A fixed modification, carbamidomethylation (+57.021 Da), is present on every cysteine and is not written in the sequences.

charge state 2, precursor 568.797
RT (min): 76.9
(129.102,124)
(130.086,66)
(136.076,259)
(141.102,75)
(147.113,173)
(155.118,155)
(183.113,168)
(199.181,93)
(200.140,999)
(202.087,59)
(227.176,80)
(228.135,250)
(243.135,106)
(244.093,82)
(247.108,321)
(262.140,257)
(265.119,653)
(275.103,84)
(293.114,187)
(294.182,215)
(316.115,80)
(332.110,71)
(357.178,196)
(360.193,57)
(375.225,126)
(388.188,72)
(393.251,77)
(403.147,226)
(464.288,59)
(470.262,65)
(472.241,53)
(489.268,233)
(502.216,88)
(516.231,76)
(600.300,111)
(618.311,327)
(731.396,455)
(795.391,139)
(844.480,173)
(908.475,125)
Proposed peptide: EYILENLDK (0.99)
Mods: none
Chemical formula: C51H81N11O18
Share of listed intensity explained: 55%
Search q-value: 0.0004
Protein: GTPase HflX (hflX, D5RDR1)
Stretches of unproven order: E1-Y2
Peak identities: 147.11 = y_1, 262.14 = y_2, 375.23 = y_3, 489.27 = y_4, 618.31 = y_5, 731.40 = y_6, 844.48 = y_7, 293.11 = b_2, 129.10 = y_1-H2O, 130.09 = y_1-NH3, 472.24 = y_4-NH3, 600.30 = y_5-H2O, 275.10 = b_2-H2O, 388.19 = b_3-H2O, 265.12 = a_2, 199.18 = internal-IL-CO, 227.18 = internal-IL, 243.14 = internal-LE, 244.09 = internal-EN, 357.18 = internal-LEN, 470.26 = internal-ILEN, 136.08 = imm. Y
Further peaks fit a co-eluting peptide: NIISDEAVFK/2 at m/z 568.30, with 228.14 = b_2, 294.18 = y_2, 393.25 = y_3, 464.29 = y_4, 795.39 = y_7, 908.48 = y_8

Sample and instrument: Origin (species): Fusobacterium nucleatum subsp. nucleatum ATCC 23726. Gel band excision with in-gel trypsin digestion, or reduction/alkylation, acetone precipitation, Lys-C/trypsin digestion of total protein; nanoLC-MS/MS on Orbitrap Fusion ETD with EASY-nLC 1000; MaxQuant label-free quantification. Experimental condition: strain: ATCC 23726; material: cells; genome: NZ_CP028109.1. The protein sample was treated with trypsin for digestion. Fragment spectra were generated by HCD and measured on Orbitrap Fusion.